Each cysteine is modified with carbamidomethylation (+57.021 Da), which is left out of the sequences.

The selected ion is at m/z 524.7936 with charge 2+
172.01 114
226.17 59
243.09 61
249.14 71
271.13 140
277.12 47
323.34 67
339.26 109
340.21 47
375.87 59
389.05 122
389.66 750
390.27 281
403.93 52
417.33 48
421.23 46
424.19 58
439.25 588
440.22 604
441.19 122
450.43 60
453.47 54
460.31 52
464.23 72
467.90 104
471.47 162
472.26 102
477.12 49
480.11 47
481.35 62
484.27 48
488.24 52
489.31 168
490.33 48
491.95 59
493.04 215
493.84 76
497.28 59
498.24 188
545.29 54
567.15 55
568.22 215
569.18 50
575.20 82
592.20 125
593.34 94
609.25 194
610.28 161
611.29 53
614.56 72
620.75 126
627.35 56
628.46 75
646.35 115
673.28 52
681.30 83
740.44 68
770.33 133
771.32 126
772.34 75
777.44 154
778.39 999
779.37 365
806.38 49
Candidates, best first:
1) GNVPLQPSAR[+10.0083]	99%
Mods: a heavy SILAC label on R10 | Elemental formula: C38[13C]6H75N11[15N]4O14 | Theoretical neutral mass: 1047.5701 Da | Mass error: +2.5 ppm | Backbone bonds with an ion: 5 of 9 | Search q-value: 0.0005 | Protein match: Myosin light chain kinase, smooth muscle (MYLK, Q15746) | Location: 197-206 | Residues whose order the peaks leave open: G1-N2, P7-R10
What each peak is: 172.01 -> b2 | 243.09 -> a3 | 271.13 -> b3 | 389.66 -> y7++ | 439.25 -> y8++ | 440.22 -> y4 | 441.19 -> y4 13C | 464.23 -> b5-NH3 | 481.35 -> b5 | 568.22 -> y5 | 569.18 -> y5 13C | 592.20 -> b6-NH3 | 609.25 -> b6 | 681.30 -> y6 | 778.39 -> y7 | 779.37 -> y7 13C

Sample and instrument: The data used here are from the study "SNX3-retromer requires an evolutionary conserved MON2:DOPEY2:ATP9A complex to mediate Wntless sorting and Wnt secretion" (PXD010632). The sample under study is from Homo sapiens. Experimental condition: strain: RPE-1; material: cell lysate; extract: GFP nanotrap immunoprecipitation; silac channels: GFP (light), GFP-SNX3 (medium), GFP-SNX12 (heavy). Digestion of the proteins employed trypsin. MS/MS on LTQ Orbitrap Velos, fragmentation by CID. Fragment m/z values are accurate only to about 0.5.